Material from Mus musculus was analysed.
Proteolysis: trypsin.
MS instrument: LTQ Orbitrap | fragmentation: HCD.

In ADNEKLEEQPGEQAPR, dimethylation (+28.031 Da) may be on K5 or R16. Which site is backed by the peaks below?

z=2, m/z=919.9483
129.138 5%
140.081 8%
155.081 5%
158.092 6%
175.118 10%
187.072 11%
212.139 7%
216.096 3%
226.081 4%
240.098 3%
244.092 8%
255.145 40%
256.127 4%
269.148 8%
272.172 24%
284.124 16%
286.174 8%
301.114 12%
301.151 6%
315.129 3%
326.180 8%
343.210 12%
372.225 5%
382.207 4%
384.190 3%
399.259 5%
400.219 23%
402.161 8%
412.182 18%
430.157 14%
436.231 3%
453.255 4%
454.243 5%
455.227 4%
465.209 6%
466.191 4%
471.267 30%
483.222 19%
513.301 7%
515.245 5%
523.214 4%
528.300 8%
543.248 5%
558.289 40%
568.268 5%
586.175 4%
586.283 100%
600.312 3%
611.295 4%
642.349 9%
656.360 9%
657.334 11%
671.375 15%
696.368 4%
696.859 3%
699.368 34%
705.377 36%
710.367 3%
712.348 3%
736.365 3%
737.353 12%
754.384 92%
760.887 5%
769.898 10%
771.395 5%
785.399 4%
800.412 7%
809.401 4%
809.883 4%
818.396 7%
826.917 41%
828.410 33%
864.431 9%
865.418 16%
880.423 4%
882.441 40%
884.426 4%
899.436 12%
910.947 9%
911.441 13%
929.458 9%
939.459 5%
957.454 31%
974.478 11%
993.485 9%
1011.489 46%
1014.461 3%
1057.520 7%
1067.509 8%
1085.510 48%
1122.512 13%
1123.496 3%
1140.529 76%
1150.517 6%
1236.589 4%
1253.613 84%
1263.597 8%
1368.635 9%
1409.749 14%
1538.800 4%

The observation of b5+ at 586.283, y7+ at 754.384 and y11+ at 1253.613 is consistent with K5 and inconsistent with R16. The modified residue is K5: ADNEK(me2)LEEQPGEQAPR.

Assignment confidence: high
Fragment annotation: 155.081: int. PG; 158.092: y1-NH3+; 175.118: y1+; 187.072: b2+; 216.096: int. NE-CO; 226.081: int. NE-H2O; 244.092: int. NE; 255.145: y2-NH3+; 272.172: y2+; 284.124: int. PGE; 286.174: int. EK(me2); 301.114: b3+; 315.129: int. GEQ; 326.180: y3-NH3+; 343.210: y3+; 382.207: int. NEK(me2)-H2O; 399.259: int. EK(me2)L; 400.219: int. NEK(me2); 402.161: a4+; 412.182: int. EQPG; 430.157: b4+; 453.255: y4-H2O+; 454.243: y4-NH3+; 471.267: y4+; 483.222: int. PGEQA; 513.301: int. NEK(me2)L; 515.245: int. DNEK(me2); 528.300: int. EK(me2)LE; 558.289: a5+; 568.268: b5-H2O+; 586.283: b5+; 600.312: y5+; 611.295: b11-H2O++; 657.334: y6+; 671.375: a6+; 696.368: y12-H2O++; 696.859: y12-NH3++; 699.368: b6+; 705.377: y12++; 736.365: y7-H2O+; 737.353: y7-NH3+; 754.384: y7+; 760.887: y13-H2O++; 769.898: y13++; 800.412: a7+; 818.396: y14-NH3++; 826.917: y14++; 828.410: b7+; 864.431: y8-H2O+; 865.418: y8-NH3+; 882.441: y8+; 884.426: y15++; 910.947: precursor-H2O++; 911.441: precursor-NH3++; 929.458: a8+; 957.454: b8+; 993.485: y9-H2O+; 1011.489: y9+; 1057.520: a9+; 1067.509: b9-H2O+; 1085.510: b9+; 1122.512: y10-H2O+; 1123.496: y10-NH3+; 1140.529: y10+; 1236.589: y11-NH3+; 1253.613: y11+; 1368.635: b12+; 1409.749: y12+; 1538.800: y13+